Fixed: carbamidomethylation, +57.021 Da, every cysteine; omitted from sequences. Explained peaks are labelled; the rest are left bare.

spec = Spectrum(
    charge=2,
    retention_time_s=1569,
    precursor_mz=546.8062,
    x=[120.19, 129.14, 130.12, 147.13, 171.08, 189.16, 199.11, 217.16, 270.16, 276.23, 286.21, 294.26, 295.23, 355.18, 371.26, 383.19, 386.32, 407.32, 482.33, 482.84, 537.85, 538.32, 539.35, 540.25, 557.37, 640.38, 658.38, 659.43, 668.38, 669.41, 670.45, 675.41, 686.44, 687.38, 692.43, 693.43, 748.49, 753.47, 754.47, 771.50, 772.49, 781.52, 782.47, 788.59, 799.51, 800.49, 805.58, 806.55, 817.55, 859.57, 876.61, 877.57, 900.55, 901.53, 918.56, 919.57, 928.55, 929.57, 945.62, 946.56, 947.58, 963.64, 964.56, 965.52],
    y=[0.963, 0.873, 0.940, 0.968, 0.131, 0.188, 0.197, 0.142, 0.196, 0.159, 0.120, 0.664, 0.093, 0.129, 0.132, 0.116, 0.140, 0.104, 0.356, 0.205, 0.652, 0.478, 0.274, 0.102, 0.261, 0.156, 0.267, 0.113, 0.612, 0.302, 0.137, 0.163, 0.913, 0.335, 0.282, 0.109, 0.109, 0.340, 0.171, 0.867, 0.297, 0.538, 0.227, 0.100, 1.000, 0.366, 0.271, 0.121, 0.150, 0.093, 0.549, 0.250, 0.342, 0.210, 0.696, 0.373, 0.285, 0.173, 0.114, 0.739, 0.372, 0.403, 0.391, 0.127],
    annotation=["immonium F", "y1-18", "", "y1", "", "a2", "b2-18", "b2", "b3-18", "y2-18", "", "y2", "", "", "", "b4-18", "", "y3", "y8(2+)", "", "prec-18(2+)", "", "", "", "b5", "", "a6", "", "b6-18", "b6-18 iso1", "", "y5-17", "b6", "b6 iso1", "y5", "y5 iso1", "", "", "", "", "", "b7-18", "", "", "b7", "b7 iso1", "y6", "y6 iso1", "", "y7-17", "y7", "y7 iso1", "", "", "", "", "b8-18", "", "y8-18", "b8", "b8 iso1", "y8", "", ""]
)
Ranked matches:
#1 ESAIREIFK (firm, 99%)
Modifications: none; Formula: C49H81N13O15; Calculated monoisotopic mass: 1091.5975 Da; Cleavages seen: 8 of 8; Organism: Chlamydomonas reinhardtii; Observed mass: 1091.598 Da

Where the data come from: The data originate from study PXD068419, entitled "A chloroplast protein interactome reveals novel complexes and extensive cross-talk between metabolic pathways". Sample: Chlamydomonas reinhardtii. Sample details: material: cells; genotype: expressing Venus-3xFLAG-tagged chloroplast protein; treatment: anti-FLAG affinity purification; medium: TP medium, air bubbling, 150 umol photons m-2 s-1 light; extract: FLAG pull-down eluate, in-gel tryptic digest. The peptides result from digestion with trypsin. Which instrument? Orbitrap Fusion Lumos. Low-resolution MS/MS; allow 0.5 m/z on fragment masses.